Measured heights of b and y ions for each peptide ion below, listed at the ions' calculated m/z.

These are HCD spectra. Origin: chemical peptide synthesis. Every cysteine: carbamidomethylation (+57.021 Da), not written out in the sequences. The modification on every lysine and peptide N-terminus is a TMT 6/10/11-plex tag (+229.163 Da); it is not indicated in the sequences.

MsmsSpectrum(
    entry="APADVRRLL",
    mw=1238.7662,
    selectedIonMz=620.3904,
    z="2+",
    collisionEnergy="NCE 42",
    peaks=[(132.102, 3, "y1"), (245.186, 3, "y2"), (301.207, 97, "b1"), (328.732, 8, "y5++"), (398.260, 4, "b2"), (401.287, 29, "y3"), (420.250, 5, "b6++"), (469.297, 13, "b3"), (470.290, 13, "y8++"), (498.301, 15, "b7++"), (554.843, 9, "b8++"), (557.388, 4, "y4"), (584.324, 100, "b4"), (656.457, 52, "y5"), (683.393, 9, "b5"), (771.484, 4, "y6"), (839.494, 5, "b6"), (939.573, 11, "y8")]
)

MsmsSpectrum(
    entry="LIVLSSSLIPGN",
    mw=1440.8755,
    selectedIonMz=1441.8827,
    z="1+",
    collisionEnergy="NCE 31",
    peaks=[(287.135, 8, "y3"), (343.254, 28, "b1"), (400.219, 3, "y4"), (456.338, 53, "b2"), (555.407, 82, "b3"), (668.491, 76, "b4"), (755.523, 42, "b5"), (842.555, 33, "b6"), (929.587, 83, "b7"), (1042.671, 89, "b8"), (1155.755, 100, "b9")]
)

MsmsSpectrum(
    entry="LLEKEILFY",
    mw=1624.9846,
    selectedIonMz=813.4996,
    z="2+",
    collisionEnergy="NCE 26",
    peaks=[(329.150, 3, "y2"), (343.254, 7, "b1"), (456.338, 4, "b2"), (471.823, 3, "b4++"), (536.344, 15, "b5++"), (585.381, 6, "b3"), (592.886, 43, "b6++"), (649.428, 100, "b7++"), (722.963, 98, "b8++"), (1041.618, 6, "y6"), (1071.681, 2, "b5"), (1170.661, 4, "y7"), (1184.766, 4, "b6"), (1283.745, 8, "y8"), (1297.849, 3, "b7")]
)

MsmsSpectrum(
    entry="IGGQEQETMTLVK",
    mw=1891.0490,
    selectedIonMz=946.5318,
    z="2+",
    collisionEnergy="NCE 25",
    peaks=[(343.254, 51, "b1"), (376.276, 100, "y1"), (400.276, 12, "b2"), (457.297, 7, "b3"), (475.344, 31, "y2"), (585.356, 17, "b4"), (588.428, 18, "y3"), (689.476, 22, "y4"), (714.398, 31, "b5"), (775.408, 3, "y12++"), (820.516, 14, "y5"), (842.457, 13, "b6"), (921.564, 28, "y6"), (971.500, 27, "b7"), (1050.607, 12, "y7"), (1072.547, 14, "b8"), (1178.665, 22, "y8"), (1203.588, 14, "b9"), (1304.635, 16, "b10"), (1417.719, 22, "b11"), (1492.788, 7, "y11"), (1516.788, 50, "b12"), (1549.809, 37, "y12")]
)